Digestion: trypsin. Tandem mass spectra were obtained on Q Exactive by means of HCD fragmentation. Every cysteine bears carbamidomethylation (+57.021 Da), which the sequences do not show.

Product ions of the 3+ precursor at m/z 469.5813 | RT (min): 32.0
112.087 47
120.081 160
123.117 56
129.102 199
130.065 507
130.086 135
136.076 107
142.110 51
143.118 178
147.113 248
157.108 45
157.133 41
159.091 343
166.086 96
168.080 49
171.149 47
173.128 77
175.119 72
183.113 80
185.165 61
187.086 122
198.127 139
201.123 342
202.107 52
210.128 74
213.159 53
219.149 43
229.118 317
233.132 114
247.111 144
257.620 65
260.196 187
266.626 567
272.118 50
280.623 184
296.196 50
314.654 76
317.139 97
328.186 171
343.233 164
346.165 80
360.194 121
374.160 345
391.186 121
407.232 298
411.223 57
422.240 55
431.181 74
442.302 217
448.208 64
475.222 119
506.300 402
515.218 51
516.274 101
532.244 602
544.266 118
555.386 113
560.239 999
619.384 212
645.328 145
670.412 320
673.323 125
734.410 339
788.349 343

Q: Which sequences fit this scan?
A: RCGWLDLVM[Oxidation]IK - confident, 99%

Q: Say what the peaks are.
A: imm(R-17) at 112.087, y1-18 at 129.102, y1-17 at 130.086, y1 at 147.113, imm(W) at 159.091, y2 at 260.196, b4^2 at 280.623, b2 at 317.139, int(DLV) at 328.186, y3-64 at 343.233, a3 at 346.165, int(LVM[Oxidation]) at 360.194, b3 at 374.160, y3 at 407.232, y4-64 at 442.302, int(DLVM[Oxidation]) at 475.222, y4 at 506.300, a4 at 532.244, y5-64 at 555.386, b4 at 560.239, y5 at 619.384, a5 at 645.328, y6-64 at 670.412, b5 at 673.323, y6 at 734.410, b6 at 788.349

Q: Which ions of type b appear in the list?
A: b2, b3, b4, b5 and b6.

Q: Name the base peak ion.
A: m/z 560.239 = b4; the first 4 residues (RCGW), charge 1+.

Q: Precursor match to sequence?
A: The calculated value is m/z 469.5809, and the resulting error is +0.8 ppm.

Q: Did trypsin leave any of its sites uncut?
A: 1 missed: after R1.